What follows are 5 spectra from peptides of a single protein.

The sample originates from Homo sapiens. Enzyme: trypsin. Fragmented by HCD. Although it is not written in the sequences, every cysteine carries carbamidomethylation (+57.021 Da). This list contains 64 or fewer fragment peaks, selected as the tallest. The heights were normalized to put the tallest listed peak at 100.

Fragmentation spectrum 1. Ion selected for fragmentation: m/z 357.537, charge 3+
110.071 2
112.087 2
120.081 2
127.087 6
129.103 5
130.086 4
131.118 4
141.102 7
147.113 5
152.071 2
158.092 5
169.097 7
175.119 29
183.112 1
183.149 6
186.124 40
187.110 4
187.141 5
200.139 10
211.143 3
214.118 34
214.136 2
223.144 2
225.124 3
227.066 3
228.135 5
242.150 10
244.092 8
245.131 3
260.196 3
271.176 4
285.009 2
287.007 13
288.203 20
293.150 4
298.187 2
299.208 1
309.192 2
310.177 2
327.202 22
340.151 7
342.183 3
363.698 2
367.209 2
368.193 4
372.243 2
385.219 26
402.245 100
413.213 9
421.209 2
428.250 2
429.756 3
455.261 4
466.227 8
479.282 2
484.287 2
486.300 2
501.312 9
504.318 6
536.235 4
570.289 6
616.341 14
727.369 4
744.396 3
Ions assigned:
Imm-R-NH3: 112.087
y1-NH3: 158.092
y1: 175.119
a2: 186.124
internal NL-CO: 200.139
b2: 214.118
internal NL: 228.135
internal LQ: 242.150
internal QD: 244.092
y2-NH3: 271.176
y2: 288.203
a3: 299.208
b3-H2O: 309.192
b3-NH3: 310.177
b3: 327.202
y6-H2O²⁺: 363.698
y3-NH3: 385.219
y3: 402.245
b4: 455.261
y4-NH3: 484.287
y4: 501.312
b5: 570.289
y5: 616.341
y6-NH3: 727.369
y6: 744.396
Call: NVLQDVNLR [99%]

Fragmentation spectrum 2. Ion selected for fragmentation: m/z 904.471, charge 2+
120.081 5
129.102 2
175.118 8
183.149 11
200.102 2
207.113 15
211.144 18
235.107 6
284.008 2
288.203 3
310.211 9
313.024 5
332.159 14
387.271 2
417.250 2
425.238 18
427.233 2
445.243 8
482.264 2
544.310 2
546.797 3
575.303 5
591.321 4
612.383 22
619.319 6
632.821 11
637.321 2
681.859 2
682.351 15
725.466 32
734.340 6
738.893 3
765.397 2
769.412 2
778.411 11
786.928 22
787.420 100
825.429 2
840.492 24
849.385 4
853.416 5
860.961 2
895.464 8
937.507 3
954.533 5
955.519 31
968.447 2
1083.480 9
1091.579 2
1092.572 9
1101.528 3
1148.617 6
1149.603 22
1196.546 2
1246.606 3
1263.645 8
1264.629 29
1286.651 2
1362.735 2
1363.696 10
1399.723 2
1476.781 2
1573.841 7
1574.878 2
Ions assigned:
Imm-F: 120.081
y1: 175.118
internal PL-CO: 183.149
a2: 207.113
internal PL: 211.144
b2: 235.107
y2: 288.203
internal PLV: 310.211
b3: 332.159
y3: 387.271
a4: 417.250
internal PLVD: 425.238
b4-H2O: 427.233
b4: 445.243
internal PLVDG: 482.264
b5: 544.310
y9²⁺: 546.797
y10²⁺: 575.303
y5: 612.383
internal PLVDGH: 619.319
y11²⁺: 632.821
y12²⁺: 682.351
y6: 725.466
y13²⁺: 738.893
y14-H2O²⁺: 778.411
y14²⁺: 787.420
a8: 825.429
y7: 840.492
b8: 853.416
y15²⁺: 860.961
p-H2O²⁺: 895.464
y8-H2O: 937.507
y8: 955.519
b9: 968.447
b10: 1083.480
y9: 1092.572
y10: 1149.603
b11: 1196.546
y11-H2O: 1246.606
y11: 1264.629
y12: 1363.696
y13: 1476.781
y14: 1573.841
Call: SFPLVDGHN[Deamidated]DLPQVLR [99%]

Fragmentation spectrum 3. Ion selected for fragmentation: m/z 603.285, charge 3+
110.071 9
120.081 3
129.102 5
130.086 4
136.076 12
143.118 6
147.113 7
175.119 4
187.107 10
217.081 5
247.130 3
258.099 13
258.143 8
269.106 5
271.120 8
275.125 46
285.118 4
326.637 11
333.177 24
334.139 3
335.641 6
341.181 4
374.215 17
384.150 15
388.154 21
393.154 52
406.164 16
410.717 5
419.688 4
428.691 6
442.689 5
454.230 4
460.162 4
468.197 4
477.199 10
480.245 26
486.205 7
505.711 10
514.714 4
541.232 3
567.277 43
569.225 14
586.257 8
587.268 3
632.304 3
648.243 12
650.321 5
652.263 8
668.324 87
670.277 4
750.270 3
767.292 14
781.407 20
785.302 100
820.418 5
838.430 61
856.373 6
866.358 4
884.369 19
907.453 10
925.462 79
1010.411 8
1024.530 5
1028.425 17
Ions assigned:
Imm-H: 110.071
Imm-F: 120.081
y1-H2O: 129.102
y1-NH3: 130.086
Imm-Y: 136.076
y1: 147.113
internal VS: 187.107
a2: 247.130
y2-H2O: 258.143
internal HM: 269.106
b2: 275.125
b4²⁺: 285.118
b5-H2O²⁺: 326.637
y3: 333.177
internal FGE: 334.139
b5²⁺: 335.641
b6-NH3²⁺: 384.150
b3-H2O: 388.154
b3: 406.164
y8-H2O²⁺: 410.717
y9-H2O²⁺: 454.230
b8-NH3²⁺: 477.199
y4: 480.245
b9-NH3²⁺: 505.711
a4: 541.232
y5: 567.277
b4: 569.225
b5-H2O: 652.263
y6: 668.324
b5: 670.277
b6-NH3: 767.292
y7: 781.407
y8-H2O: 820.418
y8: 838.430
b7-NH3: 866.358
y9-H2O: 907.453
y9: 925.462
b9-NH3: 1010.411
y10: 1024.530
Call: HHMYTNVSGLTSFGEK [99%]

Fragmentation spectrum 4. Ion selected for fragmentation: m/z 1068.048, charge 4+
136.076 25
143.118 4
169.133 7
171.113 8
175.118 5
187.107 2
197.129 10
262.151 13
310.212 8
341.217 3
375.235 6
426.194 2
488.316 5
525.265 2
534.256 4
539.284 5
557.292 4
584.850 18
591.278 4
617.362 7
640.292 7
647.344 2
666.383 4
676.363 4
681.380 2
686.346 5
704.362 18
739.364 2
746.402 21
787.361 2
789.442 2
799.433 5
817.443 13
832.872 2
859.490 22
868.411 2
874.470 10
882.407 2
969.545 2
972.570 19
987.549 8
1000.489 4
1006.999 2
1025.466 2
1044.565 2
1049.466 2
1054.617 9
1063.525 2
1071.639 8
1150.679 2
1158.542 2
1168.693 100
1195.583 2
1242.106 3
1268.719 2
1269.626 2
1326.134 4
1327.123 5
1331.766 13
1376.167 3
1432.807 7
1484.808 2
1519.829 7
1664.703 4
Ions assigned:
Imm-Y: 136.076
a2: 143.118
internal PV-CO: 169.133
b2: 171.113
y1: 175.118
internal VS: 187.107
internal PV: 197.129
y2: 262.151
internal PVL: 310.212
b4: 341.217
y3: 375.235
y4: 488.316
internal PQGLE: 525.265
b6-H2O: 539.284
b6: 557.292
y10²⁺: 584.850
y5: 617.362
internal PQGLED: 640.292
y11²⁺: 666.383
a7: 676.363
internal PVLIEE: 681.380
b7-H2O: 686.346
b7: 704.362
y6: 746.402
b8-H2O: 799.433
b8: 817.443
y7: 859.490
b9: 874.470
b10-H2O: 969.545
y8: 972.570
b10: 987.549
b11: 1044.565
y9-NH3: 1054.617
y9: 1071.639
y10-H2O: 1150.679
y10: 1168.693
b24-NH3²⁺: 1195.583
b26²⁺: 1326.134
y11: 1331.766
y12: 1432.807
y13: 1519.829
Call: AVIGSEFIGIGGNYDGTGRFPQGLEDVSTYPVLIEELLSR [99%]

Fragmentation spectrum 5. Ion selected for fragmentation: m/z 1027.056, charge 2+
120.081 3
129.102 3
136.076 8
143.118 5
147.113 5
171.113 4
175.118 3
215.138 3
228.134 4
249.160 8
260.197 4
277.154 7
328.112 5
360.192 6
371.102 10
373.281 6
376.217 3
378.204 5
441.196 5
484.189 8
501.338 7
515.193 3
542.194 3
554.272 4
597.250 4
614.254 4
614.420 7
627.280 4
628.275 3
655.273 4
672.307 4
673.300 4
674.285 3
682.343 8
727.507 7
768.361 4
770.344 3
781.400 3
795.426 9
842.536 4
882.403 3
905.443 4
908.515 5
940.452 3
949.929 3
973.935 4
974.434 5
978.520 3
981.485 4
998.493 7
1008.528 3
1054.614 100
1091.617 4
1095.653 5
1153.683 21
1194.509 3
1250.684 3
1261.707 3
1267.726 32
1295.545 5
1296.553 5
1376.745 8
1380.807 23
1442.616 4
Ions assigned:
y1-H2O: 129.102
a2: 143.118
y1: 147.113
b2: 171.113
internal NL: 228.134
y2: 260.197
internal PDD: 328.112
y3: 373.281
internal PDDI: 441.196
y4: 501.338
y5: 614.420
b6: 673.300
internal PDDILQ: 682.343
y6: 727.507
y7: 842.536
b9-H2O: 981.485
y9: 1054.614
y10: 1153.683
y11: 1267.726
y12: 1380.807
Call: AVCDNLLNVPDDILQLLK [99%]

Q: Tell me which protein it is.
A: Dipeptidase 3 (DPEP3, Q9H4B8).

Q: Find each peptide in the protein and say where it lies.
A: SFPLVDGHNDLPQVLR (90-105), NVLQDVNLR (110-118), HHMYTNVSGLTSFGEK (238-253), AVCDNLLNVPDDILQLLK (295-312), AVIGSEFIGIGGNYDGTGRFPQGLEDVSTYPVLIEELLSR (347-386).

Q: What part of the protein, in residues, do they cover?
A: 99 of its 488 residues (20%).